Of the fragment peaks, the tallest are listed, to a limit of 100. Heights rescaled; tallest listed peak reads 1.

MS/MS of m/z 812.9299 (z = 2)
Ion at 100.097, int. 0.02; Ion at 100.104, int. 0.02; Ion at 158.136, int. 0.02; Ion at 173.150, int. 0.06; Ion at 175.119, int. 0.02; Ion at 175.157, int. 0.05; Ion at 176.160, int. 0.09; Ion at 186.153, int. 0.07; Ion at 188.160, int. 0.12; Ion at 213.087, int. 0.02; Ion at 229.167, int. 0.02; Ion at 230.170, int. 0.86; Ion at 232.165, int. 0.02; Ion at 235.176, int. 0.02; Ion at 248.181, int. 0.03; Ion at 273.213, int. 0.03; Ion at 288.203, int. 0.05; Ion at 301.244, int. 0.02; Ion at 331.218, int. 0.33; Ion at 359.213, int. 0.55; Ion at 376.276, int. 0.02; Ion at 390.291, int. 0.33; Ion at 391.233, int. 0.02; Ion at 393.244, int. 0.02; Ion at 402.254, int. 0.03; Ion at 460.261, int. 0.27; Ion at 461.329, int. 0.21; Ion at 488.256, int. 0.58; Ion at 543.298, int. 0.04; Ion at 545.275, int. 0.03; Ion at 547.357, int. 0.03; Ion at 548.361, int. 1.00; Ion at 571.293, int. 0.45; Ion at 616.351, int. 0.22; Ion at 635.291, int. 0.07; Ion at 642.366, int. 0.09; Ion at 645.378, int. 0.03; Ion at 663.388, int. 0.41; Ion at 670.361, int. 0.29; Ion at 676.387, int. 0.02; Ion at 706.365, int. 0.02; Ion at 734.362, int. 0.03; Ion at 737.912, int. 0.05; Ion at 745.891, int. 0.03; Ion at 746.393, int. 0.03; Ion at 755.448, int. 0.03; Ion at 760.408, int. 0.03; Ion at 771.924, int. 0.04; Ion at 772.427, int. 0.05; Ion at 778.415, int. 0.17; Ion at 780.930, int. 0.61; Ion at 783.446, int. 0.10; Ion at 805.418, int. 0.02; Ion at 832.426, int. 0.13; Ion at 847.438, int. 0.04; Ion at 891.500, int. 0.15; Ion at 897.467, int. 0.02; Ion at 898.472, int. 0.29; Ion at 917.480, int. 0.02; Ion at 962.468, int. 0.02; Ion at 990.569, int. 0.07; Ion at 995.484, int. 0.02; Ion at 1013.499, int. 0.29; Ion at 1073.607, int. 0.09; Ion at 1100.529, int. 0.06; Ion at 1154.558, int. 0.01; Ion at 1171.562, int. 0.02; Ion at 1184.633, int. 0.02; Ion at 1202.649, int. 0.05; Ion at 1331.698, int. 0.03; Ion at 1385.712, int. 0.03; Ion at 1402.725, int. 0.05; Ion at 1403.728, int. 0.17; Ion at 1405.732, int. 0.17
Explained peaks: none made
Best candidate: unknown
Neutral mass: 1623.845 Da

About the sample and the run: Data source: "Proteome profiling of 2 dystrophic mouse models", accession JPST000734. The sample was prepared from Mus musculus. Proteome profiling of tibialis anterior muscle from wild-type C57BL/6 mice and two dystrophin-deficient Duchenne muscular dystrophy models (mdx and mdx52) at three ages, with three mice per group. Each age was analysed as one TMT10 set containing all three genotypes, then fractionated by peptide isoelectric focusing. Experimental condition: strain: C57BL/6 background; material: tibialis anterior muscle; health: mixed: healthy and Duchenne muscular dystrophy models; multiplexed genotypes: wild type, mdx, mdx52 (3 mice each); fraction: IEF fraction 28. The digestion used trypsin. The instrument was Q Exactive, and the fragmentation method was HCD.